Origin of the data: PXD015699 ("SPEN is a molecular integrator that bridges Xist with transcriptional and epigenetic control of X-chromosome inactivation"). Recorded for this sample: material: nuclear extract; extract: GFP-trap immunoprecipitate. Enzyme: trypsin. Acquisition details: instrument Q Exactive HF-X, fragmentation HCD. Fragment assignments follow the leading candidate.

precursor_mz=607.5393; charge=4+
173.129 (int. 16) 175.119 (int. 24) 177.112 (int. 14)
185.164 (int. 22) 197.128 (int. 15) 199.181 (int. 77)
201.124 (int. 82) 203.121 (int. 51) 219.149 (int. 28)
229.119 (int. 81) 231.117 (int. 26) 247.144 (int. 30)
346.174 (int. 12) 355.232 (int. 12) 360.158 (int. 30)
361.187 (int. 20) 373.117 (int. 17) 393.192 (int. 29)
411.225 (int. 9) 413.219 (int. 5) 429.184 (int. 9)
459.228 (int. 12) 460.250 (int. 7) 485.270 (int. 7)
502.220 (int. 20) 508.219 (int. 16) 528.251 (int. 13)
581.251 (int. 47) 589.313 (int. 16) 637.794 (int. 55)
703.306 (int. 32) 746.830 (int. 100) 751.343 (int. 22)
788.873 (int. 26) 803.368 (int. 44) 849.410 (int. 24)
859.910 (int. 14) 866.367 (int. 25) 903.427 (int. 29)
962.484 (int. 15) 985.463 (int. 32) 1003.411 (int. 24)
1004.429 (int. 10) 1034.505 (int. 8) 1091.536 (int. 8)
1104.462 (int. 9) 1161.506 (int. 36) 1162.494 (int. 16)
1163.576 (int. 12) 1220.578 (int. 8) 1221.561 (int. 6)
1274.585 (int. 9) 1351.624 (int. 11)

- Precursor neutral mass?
  The neutral mass is 2426.128 Da, from (m/z − 1.00728) × 4.

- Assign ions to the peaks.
  175.119 (y1 +R); 393.192 (y3 +MS); 508.219 (y4 +D); 751.343 (y6 +KD); 866.367 (y7 +D); 1003.411 (y8 +H); 502.220 (y8²⁺); 1104.462 (y9 +T); 1161.506 (y10 +G); 581.251 (y10²⁺); 1274.585 (y11 +L); 637.794 (y11²⁺); 703.306 (y12²⁺ +M); 746.830 (y13²⁺ +S); 803.368 (y14²⁺ +L); 859.910 (y15²⁺ +L); 903.427 (y16²⁺ +S); 1034.505 (y18²⁺ +VY); 229.119 (b2 +VE); 360.158 (b3 +M); 459.228 (b4 +V); 201.124 (a2); 203.121 (internal MV-CO); 231.117 (internal MV)

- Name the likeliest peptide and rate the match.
  VEMVYSLLSMLGTHDKDDMSR
Probability correct: 0.99
Other contenders: none

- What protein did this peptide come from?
  Adenomatous polyposis coli protein (Apc, Q61315), residues 310 to 330.

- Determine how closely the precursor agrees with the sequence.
  Since the calculated m/z is 607.5393, the error works out to 0.0 ppm.